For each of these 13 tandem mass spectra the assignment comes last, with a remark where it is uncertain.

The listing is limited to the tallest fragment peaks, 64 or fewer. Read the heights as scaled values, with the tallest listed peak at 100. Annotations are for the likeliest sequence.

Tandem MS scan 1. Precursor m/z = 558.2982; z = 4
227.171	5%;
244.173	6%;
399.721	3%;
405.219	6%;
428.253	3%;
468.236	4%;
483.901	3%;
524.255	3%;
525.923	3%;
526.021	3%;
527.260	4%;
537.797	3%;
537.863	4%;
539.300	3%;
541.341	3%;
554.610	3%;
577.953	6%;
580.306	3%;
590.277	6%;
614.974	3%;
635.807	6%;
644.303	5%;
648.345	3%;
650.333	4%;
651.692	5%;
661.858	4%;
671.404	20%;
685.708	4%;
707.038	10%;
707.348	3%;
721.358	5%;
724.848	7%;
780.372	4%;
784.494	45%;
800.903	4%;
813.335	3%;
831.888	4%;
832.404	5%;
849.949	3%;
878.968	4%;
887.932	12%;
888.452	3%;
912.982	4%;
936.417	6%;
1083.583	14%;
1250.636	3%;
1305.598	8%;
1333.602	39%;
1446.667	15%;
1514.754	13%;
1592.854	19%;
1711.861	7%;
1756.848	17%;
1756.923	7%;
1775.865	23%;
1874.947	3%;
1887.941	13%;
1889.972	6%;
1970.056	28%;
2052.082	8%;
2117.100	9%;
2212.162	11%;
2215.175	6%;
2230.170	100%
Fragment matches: y6 at 671.404 | y7 at 784.494 | y15 at 1592.854 | y17 at 1970.056 | y18 at 2117.100 | b11 at 1333.602 | b12 at 1446.667 | b15^2 at 887.932 | b16 at 1887.941 | b15-H2O at 1756.848 | a11 at 1305.598 | precursor at 2230.170 | TNIV internal at 428.253
Best match: LM[Oxidation]K[hydroxyisobutyryl]YGGHGYSHILTNIVPK 25%

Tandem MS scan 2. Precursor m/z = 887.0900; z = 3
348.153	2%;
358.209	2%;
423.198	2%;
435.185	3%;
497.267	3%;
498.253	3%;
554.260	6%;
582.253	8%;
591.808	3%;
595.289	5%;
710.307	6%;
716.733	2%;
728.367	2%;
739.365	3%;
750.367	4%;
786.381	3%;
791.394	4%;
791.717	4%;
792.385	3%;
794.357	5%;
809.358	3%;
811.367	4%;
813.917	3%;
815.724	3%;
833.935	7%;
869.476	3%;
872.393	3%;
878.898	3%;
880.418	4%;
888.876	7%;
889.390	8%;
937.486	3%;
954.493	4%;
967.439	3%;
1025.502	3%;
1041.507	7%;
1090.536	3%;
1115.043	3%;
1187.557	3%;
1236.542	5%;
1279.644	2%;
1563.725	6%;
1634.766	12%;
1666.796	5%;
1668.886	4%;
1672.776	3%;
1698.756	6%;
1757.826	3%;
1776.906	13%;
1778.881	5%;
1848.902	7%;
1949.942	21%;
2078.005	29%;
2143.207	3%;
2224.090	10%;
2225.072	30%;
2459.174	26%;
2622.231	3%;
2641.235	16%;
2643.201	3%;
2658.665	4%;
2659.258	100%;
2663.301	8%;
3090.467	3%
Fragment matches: y11 at 1236.542 | y14 at 1563.725 | y15 at 1634.766 | y16 at 1848.902 | y17 at 1949.942 | y18 at 2078.005 | y19 at 2225.072 | y21 at 2459.174 | b4 at 435.185 | b5 at 582.253 | b6 at 710.307 | b7 at 811.367 | b8 at 1025.502 | b14^2 at 791.394 | a5 at 554.260 | precursor at 2659.258 | FFQ internal at 423.198
Best match: AESFFQTK[hydroxyisobutyryl]ALDVSASDEEM[Oxidation]ARPK 40%

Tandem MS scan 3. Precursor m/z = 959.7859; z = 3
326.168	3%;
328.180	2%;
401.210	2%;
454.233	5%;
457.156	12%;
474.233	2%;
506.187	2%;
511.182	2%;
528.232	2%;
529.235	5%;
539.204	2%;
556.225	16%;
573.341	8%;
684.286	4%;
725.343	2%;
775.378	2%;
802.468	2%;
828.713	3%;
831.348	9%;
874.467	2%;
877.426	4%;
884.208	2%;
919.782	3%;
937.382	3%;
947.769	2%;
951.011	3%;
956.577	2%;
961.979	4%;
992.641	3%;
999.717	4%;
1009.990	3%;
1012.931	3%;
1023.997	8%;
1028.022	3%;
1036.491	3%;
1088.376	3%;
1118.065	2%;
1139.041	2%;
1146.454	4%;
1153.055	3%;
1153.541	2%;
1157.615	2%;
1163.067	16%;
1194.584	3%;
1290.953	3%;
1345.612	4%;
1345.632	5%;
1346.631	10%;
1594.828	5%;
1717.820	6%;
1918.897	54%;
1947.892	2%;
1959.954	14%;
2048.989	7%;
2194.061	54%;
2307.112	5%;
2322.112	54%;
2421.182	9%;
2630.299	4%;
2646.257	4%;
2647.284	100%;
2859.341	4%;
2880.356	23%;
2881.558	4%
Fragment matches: y14 at 1594.828 | y16 at 1959.954 | y17^2 at 1023.997 | y18 at 2194.061 | y19 at 2322.112 | y20 at 2421.182 | y22 at 2647.284 | b4 at 457.156 | b5 at 556.225 | b6 at 684.286 | b7 at 831.348 | y19-NH3^2 at 1153.055 | a5 at 528.232 | PEV internal at 326.168 | PEVQ internal at 454.233
Best match: DDPEVQFSW[Dioxidation]FVDDVEVHTAQTKPR 35%

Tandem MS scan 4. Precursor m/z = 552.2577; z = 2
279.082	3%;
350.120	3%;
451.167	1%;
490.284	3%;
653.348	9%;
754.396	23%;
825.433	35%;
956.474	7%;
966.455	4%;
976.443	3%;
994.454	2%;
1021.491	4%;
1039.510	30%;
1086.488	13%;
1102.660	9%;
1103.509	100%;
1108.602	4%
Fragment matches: y3 at 490.284 | y4 at 653.348 | y5 at 754.396 | y6 at 825.433 | y7 at 956.474 | b2 at 279.082 | b3 at 350.120 | b4 at 451.167 | precursor at 1103.509
Best match: M[Oxidation]MATYK[hydroxyisobutyryl]EK 85%
Monoisotopic mass: 1102.5039 Da | Error: -2.7 ppm | Backbone bonds with an ion: 5 of 7 | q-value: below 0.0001 | Organism: Mus musculus

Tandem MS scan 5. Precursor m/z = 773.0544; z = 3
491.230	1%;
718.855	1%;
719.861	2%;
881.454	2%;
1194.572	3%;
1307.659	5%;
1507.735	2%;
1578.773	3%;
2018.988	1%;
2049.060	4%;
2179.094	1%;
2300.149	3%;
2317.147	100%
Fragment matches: y8 at 881.454 | y18 at 2049.060 | b10 at 1194.572 | b11 at 1307.659 | b12^2 at 718.855 | b13 at 1507.735 | b14 at 1578.773 | precursor at 2317.147
Best match: HMGLFDHAAK[hydroxyisobutyryl]IEAAC[Carbamidomethyl]FATIK 30%

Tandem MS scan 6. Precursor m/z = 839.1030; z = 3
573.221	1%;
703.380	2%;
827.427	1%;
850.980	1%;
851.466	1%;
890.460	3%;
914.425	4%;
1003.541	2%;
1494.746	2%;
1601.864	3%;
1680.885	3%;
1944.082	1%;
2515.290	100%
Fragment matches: y7 at 890.460 | y8 at 1003.541 | y12^2 at 703.380 | y14 at 1601.864 | y15^2 at 850.980 | b5 at 573.221 | b8 at 914.425 | b14-H2O at 1494.746 | precursor at 2515.290
Best match: GC[Carbamidomethyl]FHAEIVPVTTTVLNDKGDK[hydroxyisobutyryl]K 20%; alternatively GC[Carbamidomethyl]FHAEIVPVTTTVLNDK[hydroxyisobutyryl]GDKK 20%

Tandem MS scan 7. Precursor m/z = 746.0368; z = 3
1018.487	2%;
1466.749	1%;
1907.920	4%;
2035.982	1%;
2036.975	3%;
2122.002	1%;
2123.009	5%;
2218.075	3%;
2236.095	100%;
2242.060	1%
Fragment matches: y16 at 1907.920 | y18 at 2035.982 | y18^2 at 1018.487 | y19 at 2123.009 | b14 at 1466.749 | precursor at 2236.095 | y18 M+1 at 2036.975
Best match: ISGASEK[Lactyl]DIVHSGLAYTMER 35%

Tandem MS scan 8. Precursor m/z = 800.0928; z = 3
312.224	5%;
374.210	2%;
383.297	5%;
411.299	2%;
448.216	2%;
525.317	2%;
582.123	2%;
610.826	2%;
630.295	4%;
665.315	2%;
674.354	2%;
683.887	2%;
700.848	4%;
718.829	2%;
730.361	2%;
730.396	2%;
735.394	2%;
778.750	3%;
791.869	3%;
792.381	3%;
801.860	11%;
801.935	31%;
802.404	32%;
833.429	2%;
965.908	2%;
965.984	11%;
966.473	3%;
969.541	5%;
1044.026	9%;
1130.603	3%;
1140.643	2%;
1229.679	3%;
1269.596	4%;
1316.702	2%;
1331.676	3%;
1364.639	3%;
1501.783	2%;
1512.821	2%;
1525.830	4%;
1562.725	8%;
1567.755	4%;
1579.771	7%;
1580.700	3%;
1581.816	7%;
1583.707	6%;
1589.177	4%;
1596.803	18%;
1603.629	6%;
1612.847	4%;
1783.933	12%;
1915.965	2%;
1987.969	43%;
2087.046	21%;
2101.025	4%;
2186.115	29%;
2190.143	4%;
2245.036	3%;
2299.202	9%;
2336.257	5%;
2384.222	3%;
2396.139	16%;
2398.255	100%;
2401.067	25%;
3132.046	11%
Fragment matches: y8 at 969.541 | y14 at 1525.830 | y15 at 1612.847 | y17 at 1783.933 | y18^2 at 965.984 | y19 at 1987.969 | y20 at 2087.046 | y20^2 at 1044.026 | y21 at 2186.115 | y22 at 2299.202 | b3 at 312.224 | b4 at 411.299 | precursor at 2398.255
Best match: VLVVGM[Oxidation]GNSGTDIAVEASHLAK[hydroxyisobutyryl]K 25%; alternatively VLVVGM[Oxidation]GNSGTDIAVEASHLAKK[hydroxyisobutyryl] 10%

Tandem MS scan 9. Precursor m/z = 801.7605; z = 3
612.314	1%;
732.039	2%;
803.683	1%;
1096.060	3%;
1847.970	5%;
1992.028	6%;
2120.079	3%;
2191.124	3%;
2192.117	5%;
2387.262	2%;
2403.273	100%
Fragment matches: y6 at 612.314 | y16 at 1847.970 | y18 at 1992.028 | y19 at 2120.079 | y20 at 2191.124 | y20^2 at 1096.060 | precursor at 2403.273 | y20 M+1 at 2192.117
Best match: LVAQGSPPLK[hydroxyisobutyryl]EWQSLAGPHSSK 35%

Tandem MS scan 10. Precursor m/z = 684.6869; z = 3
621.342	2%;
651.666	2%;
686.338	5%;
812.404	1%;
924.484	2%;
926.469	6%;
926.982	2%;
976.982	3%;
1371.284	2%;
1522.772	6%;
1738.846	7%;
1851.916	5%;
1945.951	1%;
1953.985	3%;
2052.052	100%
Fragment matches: y7 at 924.484 | y13 at 1522.772 | y15 at 1738.846 | y16 at 1851.916 | y16^2 at 926.469 | y17^2 at 976.982 | y17^3 at 651.666 | b12^2 at 621.342 | precursor at 2052.052
Best match: VTLSEGPHHVALFK[Lactyl]DSSR 30%

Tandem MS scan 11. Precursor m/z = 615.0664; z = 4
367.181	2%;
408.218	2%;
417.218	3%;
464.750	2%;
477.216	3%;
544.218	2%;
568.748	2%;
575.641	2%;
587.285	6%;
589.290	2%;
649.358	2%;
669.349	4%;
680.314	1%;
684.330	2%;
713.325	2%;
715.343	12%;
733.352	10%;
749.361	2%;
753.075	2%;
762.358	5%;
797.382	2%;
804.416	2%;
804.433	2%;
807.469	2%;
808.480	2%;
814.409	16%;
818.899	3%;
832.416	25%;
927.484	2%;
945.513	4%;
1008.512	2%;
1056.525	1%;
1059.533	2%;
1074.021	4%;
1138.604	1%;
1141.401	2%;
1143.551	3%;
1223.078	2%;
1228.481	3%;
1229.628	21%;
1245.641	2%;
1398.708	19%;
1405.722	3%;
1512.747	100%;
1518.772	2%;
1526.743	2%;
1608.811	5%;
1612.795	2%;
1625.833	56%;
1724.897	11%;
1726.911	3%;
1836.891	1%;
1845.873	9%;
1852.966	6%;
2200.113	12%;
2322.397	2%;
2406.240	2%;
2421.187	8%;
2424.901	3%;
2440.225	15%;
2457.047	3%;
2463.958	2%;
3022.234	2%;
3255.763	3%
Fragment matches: y8 at 1056.525 | y10 at 1398.708 | y11 at 1512.747 | y12 at 1625.833 | y14 at 1852.966 | y15^2 at 1008.512 | y17 at 2200.113 | b6 at 733.352 | b6^2 at 367.181 | b7 at 832.416 | b8 at 945.513 | b9 at 1059.533 | b10 at 1245.641 | b14 at 1724.897 | b14^3 at 575.641 | y12-NH3 at 1608.811 | y12-H2O^2 at 804.416 | b5-H2O at 587.285 | b6-H2O at 715.343 | b7-H2O at 814.409 | b8-H2O at 927.484 | b8-NH3^2 at 464.750 | a7 at 804.433
Best match: EKPSYQVINWRPPEDQEK[hydroxyisobutyryl]K 85%
Monoisotopic mass: 2456.2336 Da | Error: +1.2 ppm | Backbone bonds with an ion: 10 of 18 | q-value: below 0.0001

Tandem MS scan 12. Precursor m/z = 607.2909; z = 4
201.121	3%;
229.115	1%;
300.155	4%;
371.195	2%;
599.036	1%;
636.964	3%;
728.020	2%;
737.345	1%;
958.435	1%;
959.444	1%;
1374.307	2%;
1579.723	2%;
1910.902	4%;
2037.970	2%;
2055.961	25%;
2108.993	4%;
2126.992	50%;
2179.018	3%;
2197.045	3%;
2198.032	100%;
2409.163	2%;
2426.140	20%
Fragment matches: y13 at 1579.723 | y15^3 at 636.964 | y16 at 2055.961 | y17 at 2126.992 | y18 at 2198.032 | b2 at 229.115 | b3 at 300.155 | b4 at 371.195 | y16-H2O at 2037.970 | y17-H2O at 2108.993 | a2 at 201.121 | precursor at 2426.140
Best match: DLAAFDK[hydroxyisobutyryl]SHDQAVHTYQEHK 35%

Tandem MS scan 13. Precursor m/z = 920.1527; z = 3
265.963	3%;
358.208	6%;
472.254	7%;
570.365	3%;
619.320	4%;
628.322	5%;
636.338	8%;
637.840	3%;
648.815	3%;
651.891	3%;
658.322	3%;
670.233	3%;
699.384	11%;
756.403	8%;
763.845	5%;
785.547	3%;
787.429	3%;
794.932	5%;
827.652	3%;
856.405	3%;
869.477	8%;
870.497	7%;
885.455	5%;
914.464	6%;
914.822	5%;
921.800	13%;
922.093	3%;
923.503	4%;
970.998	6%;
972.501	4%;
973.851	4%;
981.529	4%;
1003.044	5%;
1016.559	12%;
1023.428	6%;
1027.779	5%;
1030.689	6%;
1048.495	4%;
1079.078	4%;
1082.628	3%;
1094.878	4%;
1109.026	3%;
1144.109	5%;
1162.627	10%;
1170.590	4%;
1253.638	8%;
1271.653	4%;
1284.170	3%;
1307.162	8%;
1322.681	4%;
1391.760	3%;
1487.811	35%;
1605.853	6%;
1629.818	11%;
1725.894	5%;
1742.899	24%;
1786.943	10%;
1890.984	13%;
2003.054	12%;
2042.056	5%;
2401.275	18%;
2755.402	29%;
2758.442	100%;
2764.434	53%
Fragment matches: y3 at 358.208 | y4 at 472.254 | y6 at 699.384 | y7 at 756.403 | y8 at 869.477 | y9 at 1016.559 | y13 at 1487.811 | y14^2 at 794.932 | y16 at 1786.943 | b4 at 570.365 | b8 at 972.501 | b10 at 1170.590 | b11 at 1271.653 | b11^2 at 636.338 | b14 at 1629.818 | b15 at 1742.899 | b17 at 2003.054 | b20^2 at 1144.109 | b21 at 2401.275 | y16-NH3^2 at 885.455 | b11-H2O at 1253.638 | b15-NH3 at 1725.894 | b18-H2O at 2042.056 | precursor at 2758.442 | PTTPFN internal at 658.322
Best match: K[hydroxyisobutyryl]QKVEGSEPTTPFNLFIGNLNPNK 35%; alternatively KQK[hydroxyisobutyryl]VEGSEPTTPFNLFIGNLNPNK 5%

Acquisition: Sample species: Mus musculus. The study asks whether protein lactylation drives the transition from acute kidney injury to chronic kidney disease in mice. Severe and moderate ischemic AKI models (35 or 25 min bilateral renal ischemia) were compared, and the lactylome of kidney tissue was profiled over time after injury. Proteolysis was carried out with trypsin. Analysis was carried out on timsTOF Pro. Where isotope peaks gave a fragment's charge, it was converted to its singly charged m/z.